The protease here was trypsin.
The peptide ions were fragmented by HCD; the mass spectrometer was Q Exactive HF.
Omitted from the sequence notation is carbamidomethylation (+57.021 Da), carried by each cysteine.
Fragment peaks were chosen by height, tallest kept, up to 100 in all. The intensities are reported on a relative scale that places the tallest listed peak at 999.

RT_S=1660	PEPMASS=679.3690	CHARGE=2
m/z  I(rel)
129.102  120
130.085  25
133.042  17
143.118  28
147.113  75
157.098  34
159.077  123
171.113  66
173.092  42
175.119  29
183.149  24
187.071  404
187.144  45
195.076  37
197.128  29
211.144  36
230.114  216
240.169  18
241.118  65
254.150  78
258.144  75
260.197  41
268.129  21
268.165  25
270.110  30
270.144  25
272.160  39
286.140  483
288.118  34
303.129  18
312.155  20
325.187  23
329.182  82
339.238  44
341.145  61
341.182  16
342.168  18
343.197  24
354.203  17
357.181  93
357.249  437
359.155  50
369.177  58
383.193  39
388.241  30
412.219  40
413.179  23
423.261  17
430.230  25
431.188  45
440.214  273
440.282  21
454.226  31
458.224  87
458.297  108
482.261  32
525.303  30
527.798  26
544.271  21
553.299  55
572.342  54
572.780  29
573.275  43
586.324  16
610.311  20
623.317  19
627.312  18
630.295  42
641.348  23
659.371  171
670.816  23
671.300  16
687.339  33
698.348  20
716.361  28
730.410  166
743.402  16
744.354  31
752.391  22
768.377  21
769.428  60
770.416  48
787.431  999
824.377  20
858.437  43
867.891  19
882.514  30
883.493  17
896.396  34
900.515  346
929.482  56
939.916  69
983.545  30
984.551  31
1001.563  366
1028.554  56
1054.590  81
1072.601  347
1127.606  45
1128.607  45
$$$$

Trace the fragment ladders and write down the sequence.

The precursor's neutral mass is 1356.723 Da, given m/z 679.3690 and charge 2+.

y series | from C-terminus | start H2O + H+ (19.018):
y1 147.113: +128.095 = K
y2 260.197: +113.084 = L/I
y3 357.249: +97.052 = P
y4 458.297: +101.048 = T
y5 572.342: +114.045 = N
y6 659.371: +87.029 = S
y7 730.410: +71.039 = A
y8 787.431: +57.021 = G
y9 900.515: +113.084 = L/I
y10 1001.563: +101.048 = T
y11 1072.601: +71.038 = A
From the final y ion to the full peptide (MH+): 285.13 = a gap, perhaps E + R, or V + W

b series, N-terminal end first, starting from the mass of a proton (1.007):
b? 187.071: +186.064 = a gap, perhaps W, or A + D, or E + G
b? 286.140: +99.069 = V
b? 458.224: +172.084 = a gap, perhaps A + T

Result: [gap 186.064]VATLGASNTPLK, incomplete where a mass is shown. Each L may be isoleucine.

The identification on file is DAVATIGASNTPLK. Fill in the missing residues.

186.064: DA, 186.064 by calculation
The peptide's calculated mass is 1356.725 Da.

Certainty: 99%
Peak annotations:
- 787.431: y8
- 286.140: b3
- 357.249: y3
- 187.071: b2
- 1001.563: y10
- 1072.601: y11
- 900.515: y9
- 440.214: b5-H2O
- 659.371: y6
- 730.410: y7
- 159.077: a2
- 129.102: y1-H2O
- 458.297: y4
- 458.224: b5
- 329.182: internal-IGAS
- 1054.590: y11-H2O
- 254.150: internal-VAT-H2O
- 147.113: y1
- 258.144: a3
- 171.113: internal-AV
- 769.428: y8-H2O
- 553.299: b6-H2O
- 572.342: y5
- 339.238: y3-H2O
- 173.092: internal-AT
- 260.197: y2
- 272.160: internal-VAT
- 211.144: internal-PL
- 984.551: y10-H2O+i
- 983.545: y10-H2O
- 143.118: internal-AV-CO
- 527.798: y11-H2O^2
- 130.085: y1-NH3
- 430.230: a5
- 183.149: internal-PL-CO
- 343.197: internal-AVAT
- 440.282: y4-H2O
- 268.129: b3-H2O
- 303.129: internal-SNT
- 883.493: y9-NH3